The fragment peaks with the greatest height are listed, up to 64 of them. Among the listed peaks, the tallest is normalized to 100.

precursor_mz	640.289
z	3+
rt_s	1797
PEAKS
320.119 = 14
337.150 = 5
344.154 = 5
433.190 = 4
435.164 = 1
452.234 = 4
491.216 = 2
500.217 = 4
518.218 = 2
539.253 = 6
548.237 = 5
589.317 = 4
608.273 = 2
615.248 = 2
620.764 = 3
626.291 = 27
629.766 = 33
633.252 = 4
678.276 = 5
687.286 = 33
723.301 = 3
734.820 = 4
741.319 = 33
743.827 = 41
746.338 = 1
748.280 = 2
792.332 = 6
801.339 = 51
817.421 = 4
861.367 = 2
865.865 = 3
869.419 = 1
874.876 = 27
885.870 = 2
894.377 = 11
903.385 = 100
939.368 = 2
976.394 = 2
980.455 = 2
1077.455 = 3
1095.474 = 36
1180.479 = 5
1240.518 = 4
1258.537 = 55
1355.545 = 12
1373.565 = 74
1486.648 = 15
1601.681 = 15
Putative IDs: {"IGFDLDYD(-18.01)EKDSSYNR": "45%", "IGFDLDYDE(-18.01)KDSSYNR": "40%"}
Marked peaks, taking the likeliest candidate:
y8-NH3++	491.22
y4	539.25
y9++	548.24
y10-H2O++	620.76
y5	626.29
y10++	629.77
y11-H2O++	678.28
y11++	687.29
y6-H2O	723.30
y12-H2O++	734.82
y6	741.32
y12++	743.83
y13-H2O++	792.33
y13++	801.34
y14-H2O++	865.87
y7	869.42
y14++	874.88
y15-H2O++	894.38
y15++	903.39
y8-H2O	980.46
y9-H2O	1077.46
y9	1095.47
y10-H2O	1240.52
y10	1258.54
y11-H2O	1355.55
y11	1373.57
y12	1486.65
y13	1601.68

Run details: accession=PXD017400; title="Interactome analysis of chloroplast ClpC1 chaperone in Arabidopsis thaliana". The specimen is from Arabidopsis thaliana. Sample conditions: material: rosette leaf, StrepTactin affinity eluate. Digest: trypsin. Spectra from Q Exactive.